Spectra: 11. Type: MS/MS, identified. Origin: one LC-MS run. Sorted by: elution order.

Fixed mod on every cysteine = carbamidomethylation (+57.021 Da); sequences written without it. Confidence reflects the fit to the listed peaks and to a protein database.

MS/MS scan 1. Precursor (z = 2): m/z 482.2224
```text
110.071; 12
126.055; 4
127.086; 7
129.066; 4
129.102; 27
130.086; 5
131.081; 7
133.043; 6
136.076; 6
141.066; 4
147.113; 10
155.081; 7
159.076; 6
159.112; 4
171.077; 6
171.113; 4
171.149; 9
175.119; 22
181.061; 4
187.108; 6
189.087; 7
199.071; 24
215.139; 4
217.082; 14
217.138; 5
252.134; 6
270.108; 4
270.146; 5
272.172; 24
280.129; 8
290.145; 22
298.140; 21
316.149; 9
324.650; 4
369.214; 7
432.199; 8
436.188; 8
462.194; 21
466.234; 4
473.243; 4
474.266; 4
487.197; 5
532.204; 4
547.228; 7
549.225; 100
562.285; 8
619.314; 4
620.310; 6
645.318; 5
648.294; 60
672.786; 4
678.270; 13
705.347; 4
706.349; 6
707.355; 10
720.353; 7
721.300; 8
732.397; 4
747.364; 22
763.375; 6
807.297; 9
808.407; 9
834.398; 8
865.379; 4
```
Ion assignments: 549.225 y5, 648.294 y6, 199.071 b2-H2O, 175.119 y1, 290.145 y2, 747.364 y7, 298.140 b3-H2O, 462.194 y4, 217.082 b2, 316.149 b3, 834.398 y8, 189.087 a2, 187.108 internal SV, 532.204 y5-NH3, 159.112 internal SV-CO, 324.650 y6 2+
Peptide: ESVVSGDDR, very strong, 99%
Chemical formula: C37H62N12O18; Matched intensity: 51%; From protein: Microtubule-associated protein 1B (Map1b, P14873); Location: 988-996

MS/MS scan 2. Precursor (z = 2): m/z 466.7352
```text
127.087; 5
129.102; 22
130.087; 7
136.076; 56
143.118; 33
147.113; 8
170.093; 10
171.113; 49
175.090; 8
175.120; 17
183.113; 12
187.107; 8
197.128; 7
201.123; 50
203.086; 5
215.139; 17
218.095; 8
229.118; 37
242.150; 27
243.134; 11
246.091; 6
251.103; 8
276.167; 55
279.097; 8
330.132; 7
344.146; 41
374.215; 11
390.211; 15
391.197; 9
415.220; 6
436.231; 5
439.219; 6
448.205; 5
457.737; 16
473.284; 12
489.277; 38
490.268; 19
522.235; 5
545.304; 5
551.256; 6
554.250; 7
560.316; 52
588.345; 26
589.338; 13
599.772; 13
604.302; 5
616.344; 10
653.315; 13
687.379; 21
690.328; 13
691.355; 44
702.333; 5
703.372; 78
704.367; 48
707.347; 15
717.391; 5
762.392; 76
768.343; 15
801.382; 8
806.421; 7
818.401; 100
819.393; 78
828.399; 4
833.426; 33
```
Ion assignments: 687.379 y6, 175.120 y1, 457.737 parent-H2O 2+, 616.344 y5, 801.382 y7-NH3, 218.095 a2, 246.091 b2, 545.304 y4
Peptide: NMAALQER, strong, 90%
Chemical formula: C37H65N13O13S; Matched intensity: 7%; From protein: GRIP1-associated protein 1 (Gripap1, Q8VD04); Location: 146-153
Probable co-eluting peptide: IDDVVNTR/2 at m/z 466.25, with 229.118 b2, 276.167 y2, 344.146 b3, 390.211 y3, 489.277 y4, 588.345 y5, 703.372 y6, 818.401 y7

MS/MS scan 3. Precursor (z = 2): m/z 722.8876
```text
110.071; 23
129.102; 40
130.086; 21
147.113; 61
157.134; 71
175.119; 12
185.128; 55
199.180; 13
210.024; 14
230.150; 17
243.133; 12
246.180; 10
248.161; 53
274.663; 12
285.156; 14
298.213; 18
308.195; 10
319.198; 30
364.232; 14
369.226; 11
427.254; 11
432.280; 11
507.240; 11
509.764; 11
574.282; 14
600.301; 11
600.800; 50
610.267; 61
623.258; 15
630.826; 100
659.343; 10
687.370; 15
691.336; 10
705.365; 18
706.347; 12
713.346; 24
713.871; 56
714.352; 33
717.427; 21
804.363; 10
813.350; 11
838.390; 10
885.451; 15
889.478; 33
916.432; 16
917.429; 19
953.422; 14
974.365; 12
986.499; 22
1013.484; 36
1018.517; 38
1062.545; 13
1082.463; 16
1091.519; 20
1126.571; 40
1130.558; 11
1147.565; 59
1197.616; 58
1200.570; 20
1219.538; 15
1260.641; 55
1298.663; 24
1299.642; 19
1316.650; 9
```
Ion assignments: 630.826 y11 2+, 157.134 a2, 147.113 y1, 1147.565 y10, 1197.616 b11, 713.871 parent-H2O 2+, 1260.641 y11, 185.128 b2, 248.161 y2, 1126.571 b10, 129.102 y1-H2O, 1018.517 y9, 1013.484 b9, 889.478 y8, 319.198 y3, 1298.663 b12, 130.086 y1-NH3, 717.427 y6, 298.213 b3, 230.150 y2-H2O, 687.370 y12 2+, 574.282 y10 2+, 243.133 internal IE, 427.254 b4, 509.764 y9 2+, 432.280 y4, 507.240 b9 2+
Peptide: AIIEEGDREIATK, very strong, 99%
Chemical formula: C61H105N17O23; Matched intensity: 61%; From protein: DnaJ heat shock protein family (Hsp40) member C13 (Dnajc13, D4AFX7); Location: 587-599

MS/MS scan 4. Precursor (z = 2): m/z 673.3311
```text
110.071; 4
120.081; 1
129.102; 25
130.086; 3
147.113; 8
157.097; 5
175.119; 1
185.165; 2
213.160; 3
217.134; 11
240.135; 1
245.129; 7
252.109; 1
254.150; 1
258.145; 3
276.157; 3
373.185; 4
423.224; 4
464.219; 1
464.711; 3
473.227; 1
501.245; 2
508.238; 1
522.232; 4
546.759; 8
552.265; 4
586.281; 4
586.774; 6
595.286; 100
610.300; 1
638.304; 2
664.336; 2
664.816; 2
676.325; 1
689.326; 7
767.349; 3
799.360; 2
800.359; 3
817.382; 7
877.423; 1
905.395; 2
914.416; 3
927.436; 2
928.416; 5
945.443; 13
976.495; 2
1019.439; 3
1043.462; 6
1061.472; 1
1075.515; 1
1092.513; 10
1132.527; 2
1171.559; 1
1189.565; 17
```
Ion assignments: 595.286 y9 2+, 129.102 a2, 1189.565 y9, 945.443 y7, 217.134 internal PF-CO, 1092.513 y8, 546.759 y8 2+, 147.113 y1, 689.326 y5, 817.382 y6, 245.129 internal PF, 586.774 y9-NH3 2+, 928.416 y7-NH3, 157.097 b2, 110.071 Imm-H, 423.224 y3, 586.281 y9-H2O 2+, 373.185 internal PFQ, 552.265 y4, 767.349 internal PFQQHE, 130.086 y1-NH3, 800.359 y6-NH3, 276.157 y2, 464.711 y7-NH3 2+, 258.145 y2-H2O, 638.304 internal PFQQH, 501.245 internal PFQQ, 927.436 y7-H2O, 664.816 parent-NH3 2+, 120.081 Imm-F, 254.150 b3, 473.227 y7 2+, 464.219 y7-H2O 2+, 1171.559 y9-H2O
Peptide: GVPFQQHEFEK, very strong, 99%
Chemical formula: C62H88N16O18; Matched intensity: 87%; From protein: Alpha-N-acetylglucosaminidase (Naglu, O88325); Location: 687-697

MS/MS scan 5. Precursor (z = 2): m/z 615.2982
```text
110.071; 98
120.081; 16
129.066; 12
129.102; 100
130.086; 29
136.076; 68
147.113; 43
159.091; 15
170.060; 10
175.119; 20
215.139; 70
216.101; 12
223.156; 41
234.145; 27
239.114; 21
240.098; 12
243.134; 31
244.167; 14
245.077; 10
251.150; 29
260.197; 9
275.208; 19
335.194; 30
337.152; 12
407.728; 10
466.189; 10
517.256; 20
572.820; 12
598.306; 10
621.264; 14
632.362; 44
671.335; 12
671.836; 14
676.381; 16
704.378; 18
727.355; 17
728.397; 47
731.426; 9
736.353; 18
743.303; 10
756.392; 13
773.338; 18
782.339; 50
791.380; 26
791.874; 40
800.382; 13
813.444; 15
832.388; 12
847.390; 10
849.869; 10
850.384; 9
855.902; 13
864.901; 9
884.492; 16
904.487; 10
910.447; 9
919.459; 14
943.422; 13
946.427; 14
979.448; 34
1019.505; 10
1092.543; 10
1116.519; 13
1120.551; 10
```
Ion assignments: 129.102 y1-H2O, 110.071 Imm-H, 147.113 y1, 223.156 a2, 979.448 y8, 251.150 b2, 130.086 y1-NH3, 234.145 y2, 517.256 y5, 120.081 Imm-F, 159.091 Imm-W, 832.388 y7, 1092.543 y9
Peptide: HIFWEPDASK, strong, 90%
Chemical formula: C58H80N14O16; Matched intensity: 33%; From protein: Hepatocyte growth factor (Hgf, Q08048); Location: 426-435

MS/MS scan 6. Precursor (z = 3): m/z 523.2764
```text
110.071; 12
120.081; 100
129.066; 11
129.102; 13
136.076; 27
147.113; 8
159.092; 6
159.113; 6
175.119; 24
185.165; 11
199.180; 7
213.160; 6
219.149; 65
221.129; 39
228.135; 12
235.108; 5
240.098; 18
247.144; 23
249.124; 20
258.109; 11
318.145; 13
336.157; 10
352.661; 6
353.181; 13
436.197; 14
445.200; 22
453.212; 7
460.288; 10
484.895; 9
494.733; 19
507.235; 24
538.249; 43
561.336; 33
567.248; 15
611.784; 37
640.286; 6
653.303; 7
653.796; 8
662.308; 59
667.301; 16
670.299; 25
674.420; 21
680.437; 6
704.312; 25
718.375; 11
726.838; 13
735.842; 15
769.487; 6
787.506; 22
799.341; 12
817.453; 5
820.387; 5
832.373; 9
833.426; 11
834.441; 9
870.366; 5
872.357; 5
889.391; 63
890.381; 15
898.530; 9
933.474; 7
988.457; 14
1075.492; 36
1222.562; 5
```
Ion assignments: 136.076 Imm-Y, 670.299 y5, 175.119 y1, 507.235 y4, 436.197 y3, 799.341 y6, 898.530 b8, 769.487 b7, 680.437 b6-H2O
Peptide: KLIELTAEYACTR, strong, 90%
Chemical formula: C68H114N18O22S; Matched intensity: 13%; From protein: Complex I assembly factor ACAD9, mitochondrial (Acad9, Q8JZN5); Location: 321-333
Probable co-eluting peptide: VFTFSVGQHNYDR/3 at m/z 523.92, with 247.144 b2, 453.212 y3, 567.248 y4, 704.312 y5, 832.373 y6, 889.391 y7, 988.457 y8, 1075.492 y9, 1222.562 y10

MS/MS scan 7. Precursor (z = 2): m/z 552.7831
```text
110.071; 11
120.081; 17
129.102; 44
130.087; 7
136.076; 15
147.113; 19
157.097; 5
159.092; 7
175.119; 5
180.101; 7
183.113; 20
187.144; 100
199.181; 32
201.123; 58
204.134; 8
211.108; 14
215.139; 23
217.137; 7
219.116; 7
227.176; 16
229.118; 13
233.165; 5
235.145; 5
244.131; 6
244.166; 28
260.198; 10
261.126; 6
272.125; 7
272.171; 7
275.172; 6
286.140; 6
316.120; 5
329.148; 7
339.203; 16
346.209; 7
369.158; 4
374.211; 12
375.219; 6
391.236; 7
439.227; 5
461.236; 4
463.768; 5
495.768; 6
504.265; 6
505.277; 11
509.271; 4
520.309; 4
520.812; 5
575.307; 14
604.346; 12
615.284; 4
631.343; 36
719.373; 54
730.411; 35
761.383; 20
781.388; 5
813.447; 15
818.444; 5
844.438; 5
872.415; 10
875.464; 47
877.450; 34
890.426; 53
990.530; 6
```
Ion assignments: 187.144 a2, 890.426 y7, 129.102 y1-H2O, 215.139 b2, 761.383 y6, 147.113 y1, 575.307 y5, 260.198 y2, 872.415 y7-H2O, 130.087 y1-NH3, 159.092 Imm-W, 504.265 y4
Peptide: TIEWAEDIK, very strong, 99%
Chemical formula: C50H77N11O17; Matched intensity: 31%; From protein: Ubiquitin-associated protein 1 (Ubap1, Q8BH48); Location: 62-70
Probable co-eluting peptide: EVGVDVNFPK/2 at m/z 552.29, with 229.118 b2, 244.166 y2, 286.140 b3, 391.236 y3, 505.277 y4, 604.346 y5, 719.373 y6, 818.444 y7, 875.464 y8

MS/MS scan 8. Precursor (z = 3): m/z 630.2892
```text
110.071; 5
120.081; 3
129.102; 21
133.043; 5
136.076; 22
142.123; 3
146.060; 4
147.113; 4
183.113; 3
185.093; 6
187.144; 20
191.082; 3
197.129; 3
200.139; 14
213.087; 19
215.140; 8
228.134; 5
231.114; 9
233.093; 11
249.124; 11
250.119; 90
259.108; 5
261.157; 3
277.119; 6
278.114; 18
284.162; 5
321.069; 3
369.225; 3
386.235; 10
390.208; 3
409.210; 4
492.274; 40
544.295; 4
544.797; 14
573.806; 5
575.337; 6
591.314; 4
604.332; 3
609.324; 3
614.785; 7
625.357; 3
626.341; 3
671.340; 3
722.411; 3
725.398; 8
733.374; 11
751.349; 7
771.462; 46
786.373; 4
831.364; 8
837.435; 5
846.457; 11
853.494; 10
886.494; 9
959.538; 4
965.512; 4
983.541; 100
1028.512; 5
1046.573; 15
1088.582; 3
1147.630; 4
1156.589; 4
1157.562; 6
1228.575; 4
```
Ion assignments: 200.139 a2, 831.364 y13 2+, 751.349 y12 2+, 614.785 y10 2+, 228.134 b2, 110.071 Imm-H, 1028.512 y8, 133.043 Imm-C(cam), 1228.575 y10, 786.373 y6, 626.341 y5, 390.208 y3, 671.340 y11 2+
Peptide: NLCCLAEELCHVQSR, strong, 90%
Chemical formula: C75H125N25O26S3; Matched intensity: 11%; From protein: Stimulator of interferon genes protein (Sting1, Q3TBT3); Location: 62-76
Probable co-eluting peptide: LTSLLEETLNK/2 at m/z 630.86, with 147.113 y1, 215.140 b2, 261.157 y2, 604.332 y5, 733.374 y6, 846.457 y7, 959.538 y8, 1046.573 y9

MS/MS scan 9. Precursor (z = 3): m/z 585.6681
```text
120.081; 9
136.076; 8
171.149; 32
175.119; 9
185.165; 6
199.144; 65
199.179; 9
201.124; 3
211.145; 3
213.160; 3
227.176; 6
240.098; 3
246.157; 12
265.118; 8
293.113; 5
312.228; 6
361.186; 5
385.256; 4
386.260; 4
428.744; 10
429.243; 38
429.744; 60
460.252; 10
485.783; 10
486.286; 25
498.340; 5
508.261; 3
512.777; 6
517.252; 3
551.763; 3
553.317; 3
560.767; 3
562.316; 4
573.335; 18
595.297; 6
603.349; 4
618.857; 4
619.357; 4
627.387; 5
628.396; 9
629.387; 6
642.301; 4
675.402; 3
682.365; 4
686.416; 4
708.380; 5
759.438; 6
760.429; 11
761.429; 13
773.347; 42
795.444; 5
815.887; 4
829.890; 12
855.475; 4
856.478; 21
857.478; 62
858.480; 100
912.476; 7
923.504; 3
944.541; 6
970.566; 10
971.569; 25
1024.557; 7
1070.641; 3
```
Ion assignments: 175.119 y1, 136.076 Imm-Y, 265.118 a2, 1024.557 y8, 512.777 y8 2+, 795.444 y6, 293.113 b2, 619.357 y10 2+ 13C, 618.857 y10 2+, 682.365 y5, 562.316 y9 2+, 675.402 y11 2+, 553.317 y4, 923.504 y7
Peptide: EYLILVTQLEQLHR, strong, 90%
Chemical formula: C80H131N21O23; Matched intensity: 9%; From protein: Gamma-tubulin complex component 2 (Tubgcp2, Q921G8); Location: 302-315

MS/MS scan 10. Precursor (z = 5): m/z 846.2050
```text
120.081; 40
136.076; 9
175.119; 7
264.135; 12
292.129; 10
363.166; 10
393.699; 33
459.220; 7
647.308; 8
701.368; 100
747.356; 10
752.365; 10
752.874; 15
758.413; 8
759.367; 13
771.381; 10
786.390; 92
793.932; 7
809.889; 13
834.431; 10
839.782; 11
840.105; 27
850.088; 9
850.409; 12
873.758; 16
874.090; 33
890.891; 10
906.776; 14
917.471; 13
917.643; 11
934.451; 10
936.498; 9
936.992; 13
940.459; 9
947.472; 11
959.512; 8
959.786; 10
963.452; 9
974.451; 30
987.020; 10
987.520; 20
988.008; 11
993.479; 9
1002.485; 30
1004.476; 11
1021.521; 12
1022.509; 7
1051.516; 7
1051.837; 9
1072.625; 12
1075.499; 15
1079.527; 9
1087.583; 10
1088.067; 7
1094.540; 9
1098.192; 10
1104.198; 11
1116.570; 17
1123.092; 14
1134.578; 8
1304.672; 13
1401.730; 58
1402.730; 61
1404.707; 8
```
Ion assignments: 786.390 y6, 120.081 Imm-F, 393.699 y6 2+, 874.090 b23 3+ 13C, 1002.485 b27 3+, 974.451 y8, 873.758 b23 3+, 1075.499 y9, 906.776 b24 3+, 1104.198 b30 3+, 752.365 b6-NH3, 850.088 b22 3+, 940.459 b16 2+, 459.220 y7 2+, 175.119 y1, 1051.516 b28 3+
Peptide: EKERPEISPPSDFEHTIHVGFDAVTGEFTGMPEQWAR, strong, 90%
Chemical formula: C188H276N50O60S; Matched intensity: 34%; From protein: Serine/threonine-protein kinase PAK 2 (Pak2, Q8CIN4); Location: 68-104
Probable co-eluting peptide: QYASLTGTQALPPLFSLGYHQSR/3 at m/z 845.77, with 292.129 b2, 363.166 b3, 747.356 y6, 947.472 y8, 1094.540 y9, 1134.578 b11, 1304.672 y11, 1401.730 y12

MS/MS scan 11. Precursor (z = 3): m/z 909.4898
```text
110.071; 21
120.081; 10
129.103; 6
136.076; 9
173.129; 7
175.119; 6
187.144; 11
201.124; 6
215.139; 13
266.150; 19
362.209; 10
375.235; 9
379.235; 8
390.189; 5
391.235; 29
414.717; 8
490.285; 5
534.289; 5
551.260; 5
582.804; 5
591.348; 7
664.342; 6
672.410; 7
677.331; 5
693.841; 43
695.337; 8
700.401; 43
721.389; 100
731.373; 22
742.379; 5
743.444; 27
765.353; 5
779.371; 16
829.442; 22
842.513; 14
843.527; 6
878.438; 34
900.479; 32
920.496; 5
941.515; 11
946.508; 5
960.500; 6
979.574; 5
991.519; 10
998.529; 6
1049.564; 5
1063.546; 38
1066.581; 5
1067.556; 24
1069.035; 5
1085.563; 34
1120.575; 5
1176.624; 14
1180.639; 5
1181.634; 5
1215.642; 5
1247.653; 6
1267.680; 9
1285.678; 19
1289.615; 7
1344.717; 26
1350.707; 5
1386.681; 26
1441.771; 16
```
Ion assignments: 721.389 y13 2+, 700.401 y6, 1063.546 y9, 900.479 y8, 391.235 internal VPPP, 1344.717 y12, 829.442 y7, 266.150 internal PPA, 1285.678 b13, 1441.771 y13, 1176.624 y10, 136.076 Imm-Y, 375.235 y3, 1267.680 b13-H2O, 379.235 internal PPAL, 173.129 a2, 591.348 b6, 201.124 b2, 1247.653 y11, 664.342 y12-NH3 2+, 175.119 y1, 1181.634 b12-H2O 13C, 1180.639 b12-H2O
Peptide: TVPPPVPQDPLGSPPALYAEPLDSLR, strong, 90%
Chemical formula: C125H196N30O38; Matched intensity: 49%; From protein: Docking protein 1 (Dok1, P97465); Location: 278-303

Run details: Species sampled: Mus musculus. The sample: material: primary myoblasts; genotype: floxed control (Tnf flox); time: 2 days differentiation; extract: cytoplasmic protein fraction. The protease here was trypsin. Acquisition details: instrument Orbitrap Exploris 480, fragmentation HCD.